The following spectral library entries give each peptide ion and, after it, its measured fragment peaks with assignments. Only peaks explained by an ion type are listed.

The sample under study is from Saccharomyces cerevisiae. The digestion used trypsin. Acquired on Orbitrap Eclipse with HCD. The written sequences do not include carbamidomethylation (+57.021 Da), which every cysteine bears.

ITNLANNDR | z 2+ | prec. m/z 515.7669
816.39/100 [y7] 589.27/81 [y5] 917.44/48 [y8] 702.35/34 [y6] 518.23/34 [y4] 187.14/27 [a2] 329.18/20 [b3] 311.17/19 [b3-H2O] 175.12/16 [y1] 215.14/16 [b2]
216.10/14 [int. TN] 900.42/11 [y8-NH3] 200.14/10 [int. NL-CO] 799.37/9 [y7-NH3] 197.13/9 [b2-H2O] 228.13/8 [int. NL]
Est. probability: 99%